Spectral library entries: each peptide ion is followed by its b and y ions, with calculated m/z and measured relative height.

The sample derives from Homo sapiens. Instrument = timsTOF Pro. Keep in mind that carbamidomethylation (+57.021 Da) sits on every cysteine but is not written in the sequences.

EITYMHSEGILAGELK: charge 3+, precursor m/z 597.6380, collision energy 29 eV
260.197	400 (y2)
344.182	315 (b3)
446.261	864 (y4)
517.298	794 (y5)
577.314	679 (y11^2)
630.382	999 (y6)
724.366	465 (y13^2)
743.466	400 (y7)
774.890	964 (y14^2)
800.488	320 (y8)
831.432	420 (y15^2)
929.530	105 (y9)
1016.562	285 (y10)
1048.440	385 (b9)
1153.621	250 (y11)
1161.525	200 (b10)

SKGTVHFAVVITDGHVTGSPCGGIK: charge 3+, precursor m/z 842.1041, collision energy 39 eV
317.218	681 (y3)
374.203	592 (b4)
473.272	740 (b5)
556.779	674 (y11^2)
610.331	755 (b6)
620.856	511 (b12^2)
631.323	999 (y6)
693.328	333 (y14^2)
718.355	570 (y7)
775.377	555 (y8)
775.410	81 (b15^2)
824.944	888 (b16^2)
876.424	674 (y9)
927.505	659 (b9)
947.495	821 (b19^2)
975.493	289 (y10)
1026.520	370 (y20^2)
1026.573	141 (b10)
1076.054	659 (y21^2)
1155.089	326 (y23^2)
1240.705	207 (b12)
1412.753	629 (b14)
1696.869	518 (y17)

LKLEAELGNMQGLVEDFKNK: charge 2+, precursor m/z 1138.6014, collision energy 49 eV
242.186	999 (b2)
484.313	774 (b4)
536.319	741 (y4)
684.393	741 (b6)
780.389	935 (y6)
797.477	419 (b7)
1049.563	516 (y9)

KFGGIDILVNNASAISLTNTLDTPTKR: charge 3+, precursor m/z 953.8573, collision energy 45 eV
501.314	708 (y4)
503.298	480 (b5)
523.285	645 (y9^2)
586.327	557 (b11^2)
602.362	563 (y5)
621.846	999 (b12^2)
673.867	841 (y12^2)
700.880	417 (b14^2)
731.409	398 (b7)
765.928	651 (y14^2)
830.473	563 (y7)
844.493	436 (b8)
908.004	632 (b18^2)
931.521	588 (y8)
943.561	398 (b9)
959.005	500 (y18^2)
1045.564	373 (y9)
1057.604	734 (b10)
1065.082	683 (y20^2)
1146.611	354 (y10)
1179.137	474 (y22^2)
1180.129	619 (b23^2)
1242.684	228 (b12)
1259.695	519 (y11)
1346.727	297 (y12)
1400.753	677 (b14)

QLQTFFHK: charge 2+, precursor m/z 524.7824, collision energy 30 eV
284.172	804 (y2)
370.208	796 (b3)
431.240	719 (y3)
578.309	999 (y4)
679.356	719 (y5)
765.393	305 (b6)
807.415	906 (y6)
902.452	415 (b7)
920.499	415 (y7)

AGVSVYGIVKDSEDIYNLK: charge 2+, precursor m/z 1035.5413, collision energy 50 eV
260.197	999 (y2)
634.320	960 (b7)
650.387	504 (y5)
747.404	553 (b8)
765.414	456 (y6)
846.472	495 (b9)
981.489	514 (y8)
1089.594	582 (b11)
1096.516	87 (y9)
1533.780	912 (b15)

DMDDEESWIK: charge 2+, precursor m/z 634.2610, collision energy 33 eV
446.276	584 (y3)
477.129	535 (b4)
533.308	191 (y4)
606.171	295 (b5)
662.351	824 (y5)
791.393	453 (y6)
906.420	344 (y7)
1021.447	999 (y8)

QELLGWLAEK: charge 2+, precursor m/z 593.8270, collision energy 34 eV
258.108	612 (b2)
276.155	585 (y2)
347.193	585 (y3)
371.193	693 (b3)
460.277	483 (y4)
541.298	774 (b5)
646.356	349 (y5)
703.377	671 (y6)
816.461	999 (y7)
929.545	526 (y8)
1040.541	236 (b9)
1058.588	354 (y9)

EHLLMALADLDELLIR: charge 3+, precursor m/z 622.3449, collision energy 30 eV
267.109	479 (b2)
288.203	628 (y2)
401.287	904 (y3)
493.277	493 (b4)
497.755	999 (b9^2)
514.371	513 (y4)
624.317	574 (b5)
643.414	770 (y5)
695.354	419 (b6)
758.441	594 (y6)
808.439	641 (b7)
871.525	635 (y7)
879.476	547 (b8)
986.552	547 (y8)
994.503	655 (b9)
1057.589	338 (y9)
1107.587	290 (b10)

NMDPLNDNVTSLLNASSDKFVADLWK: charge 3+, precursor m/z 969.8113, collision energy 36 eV
246.091	721 (b2)
361.118	429 (b3)
446.276	242 (y3)
571.254	717 (b5)
632.340	237 (y5)
685.297	721 (b6)
740.875	666 (y13^2)
797.417	429 (y14^2)
800.324	999 (b7)
897.475	504 (y16^2)
914.367	156 (b8)
947.999	469 (y17^2)
997.533	232 (y18^2)
1054.555	379 (y19^2)
1112.068	959 (y20^2)
1169.090	626 (y21^2)
1274.158	550 (y23^2)
1295.663	207 (y11)
1314.599	338 (b12)
1331.672	863 (y24^2)
1381.161	414 (b25^2)
1427.683	156 (b13)
1480.743	242 (y13)
1541.726	247 (b14)

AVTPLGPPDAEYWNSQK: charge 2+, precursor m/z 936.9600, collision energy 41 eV
272.160	999 (b3)
362.203	790 (y3)
369.213	921 (b4)
482.297	612 (b5)
539.319	503 (b6)
636.372	829 (b7)
662.326	387 (y5)
1025.469	387 (y8)
1048.531	372 (b11)
1140.496	720 (y9)
1211.594	395 (b12)
1237.548	364 (y10)
1334.601	287 (y11)
1391.623	372 (y12)
1511.717	333 (b14)

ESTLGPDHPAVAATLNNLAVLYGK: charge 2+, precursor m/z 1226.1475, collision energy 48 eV
480.282	54 (y4)
579.350	566 (y5)
763.471	999 (y7)
837.374	108 (b8)
1574.781	138 (b16)

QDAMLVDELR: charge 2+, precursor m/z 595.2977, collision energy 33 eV
244.093	689 (b2)
288.203	519 (y2)
315.130	440 (b3)
417.246	380 (y3)
446.170	400 (b4)
532.273	709 (y4)
559.254	415 (b5)
631.341	999 (y5)
658.323	405 (b6)
744.425	964 (y6)
875.466	360 (y7)
946.503	504 (y8)
1061.530	290 (y9)